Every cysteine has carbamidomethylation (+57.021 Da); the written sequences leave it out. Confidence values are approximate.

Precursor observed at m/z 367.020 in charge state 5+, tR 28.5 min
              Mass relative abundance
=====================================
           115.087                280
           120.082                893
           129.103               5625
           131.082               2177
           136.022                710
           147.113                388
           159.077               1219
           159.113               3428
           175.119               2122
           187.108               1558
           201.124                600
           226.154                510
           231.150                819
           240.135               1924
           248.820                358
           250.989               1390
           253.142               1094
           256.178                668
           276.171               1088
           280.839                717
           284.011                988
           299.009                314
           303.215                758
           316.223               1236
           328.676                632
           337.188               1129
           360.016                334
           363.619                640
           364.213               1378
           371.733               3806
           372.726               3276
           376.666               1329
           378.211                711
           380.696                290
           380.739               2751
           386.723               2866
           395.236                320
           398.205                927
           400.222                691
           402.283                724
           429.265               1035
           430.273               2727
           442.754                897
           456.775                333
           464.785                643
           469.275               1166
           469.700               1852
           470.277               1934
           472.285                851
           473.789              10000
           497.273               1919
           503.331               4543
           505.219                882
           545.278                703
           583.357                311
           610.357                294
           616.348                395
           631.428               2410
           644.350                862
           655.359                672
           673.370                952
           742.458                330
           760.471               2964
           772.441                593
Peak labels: 175.12 [y1 +R]; 303.22 [y2 +K]; 402.28 [y3 +V]; 503.33 [y4 +T]; 631.43 [y5 +K]; 760.47 [y6 +E]; 380.74 [y6(2+)]; 430.27 [y7(2+) +V]; 473.79 [y8(2+) +S]; 276.17 [b2 +KF]; 673.37 [b6]; 337.19 [b6(2+)]; 772.44 [b7 +V]; 386.72 [b7(2+)]; 742.46 [y6-H2O]; 371.73 [y6-H2O(2+)]; 464.79 [y8-H2O(2+)]; 655.36 [b6-H2O]; 328.68 [b6-NH3(2+)]; 378.21 [b7-NH3(2+)]; 363.62 [p-NH3(5+)]; 159.11 [internal SV-CO]; 187.11 [internal SV]; 201.12 [internal IS]; 226.15 [internal PK]; 398.21 [internal PKGD]; 400.22 [internal KGDV]; 497.27 [internal PKGDV]; 610.36 [internal PKGDVI]; 120.08 [imm(F)]
Best hit: KFPKGDVISVEKTVKR (highly likely)
Mods: none
Molecular formula: C83H143N23O23
Monoisotopic mass: 1830.0727 Da
Share of listed intensity explained: 59%
Cleavages seen: 11 of 15
Protein: Integrin-linked kinase-associated serine/threonine phosphatase 2C (ILKAP, Q9H0C8)
Residues: 174-189
Neutral mass: 1830.064 Da
Order not shown by the fragments: K1-F2, P3-D6

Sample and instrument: Organism of origin: Homo sapiens. The proteins were cleaved with trypsin. Fragmented using HCD.